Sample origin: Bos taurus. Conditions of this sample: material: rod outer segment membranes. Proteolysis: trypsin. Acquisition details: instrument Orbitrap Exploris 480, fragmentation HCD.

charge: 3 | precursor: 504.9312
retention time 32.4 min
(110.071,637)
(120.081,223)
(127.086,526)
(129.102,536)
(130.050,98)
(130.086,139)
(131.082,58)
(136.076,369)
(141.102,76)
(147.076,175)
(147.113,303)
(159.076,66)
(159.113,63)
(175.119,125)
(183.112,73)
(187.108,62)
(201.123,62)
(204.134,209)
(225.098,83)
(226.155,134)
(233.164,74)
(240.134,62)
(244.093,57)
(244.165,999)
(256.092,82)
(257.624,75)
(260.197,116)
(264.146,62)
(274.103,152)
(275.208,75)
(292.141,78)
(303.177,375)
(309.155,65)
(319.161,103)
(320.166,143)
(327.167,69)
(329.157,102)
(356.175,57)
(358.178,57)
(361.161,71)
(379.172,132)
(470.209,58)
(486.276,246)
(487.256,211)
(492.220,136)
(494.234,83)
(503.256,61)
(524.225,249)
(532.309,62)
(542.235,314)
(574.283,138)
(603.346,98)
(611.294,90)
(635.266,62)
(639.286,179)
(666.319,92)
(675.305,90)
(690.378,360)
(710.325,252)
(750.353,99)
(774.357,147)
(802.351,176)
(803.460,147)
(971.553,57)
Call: (cam)-PHSYPALSAEQKK (60%); else PH(cam)SYPALSAEQKK (15%); else none of these (25%)
The doubt is over which residue is modified.
Measured neutral mass: 1511.772 Da
Fragment ions, assuming the first:
(110.071,637) H immonium
(120.081,223) unassigned
(127.086,526) a1
(129.102,536) y1-H2O
(130.050,98) unassigned
(130.086,139) y1-NH3
(131.082,58) int SA-CO
(136.076,369) Y immonium
(141.102,76) unassigned
(147.076,175) unassigned
(147.113,303) y1
(159.076,66) int SA
(159.113,63) unassigned
(175.119,125) unassigned
(183.112,73) int LS-H2O
(187.108,62) unassigned
(201.123,62) int LS
(204.134,209) unassigned
(225.098,83) int HS
(226.155,134) unassigned
(233.164,74) unassigned
(240.134,62) unassigned
(244.093,57) unassigned
(244.165,999) unassigned
(256.092,82) unassigned
(257.624,75) unassigned
(260.197,116) unassigned
(264.146,62) a2
(274.103,152) unassigned
(275.208,75) y2
(292.141,78) b2
(303.177,375) unassigned
(309.155,65) unassigned
(319.161,103) unassigned
(320.166,143) unassigned
(327.167,69) unassigned
(329.157,102) unassigned
(356.175,57) unassigned
(358.178,57) unassigned
(361.161,71) b3-H2O
(379.172,132) b3
(470.209,58) unassigned
(486.276,246) y9++
(487.256,211) unassigned
(492.220,136) unassigned
(494.234,83) unassigned
(503.256,61) unassigned
(524.225,249) b4-H2O
(532.309,62) y4
(542.235,314) b4
(574.283,138) unassigned
(603.346,98) y5
(611.294,90) a5
(635.266,62) unassigned
(639.286,179) b5
(666.319,92) unassigned
(675.305,90) unassigned
(690.378,360) y6
(710.325,252) b6
(750.353,99) unassigned
(774.357,147) unassigned
(802.351,176) unassigned
(803.460,147) y7
(971.553,57) y9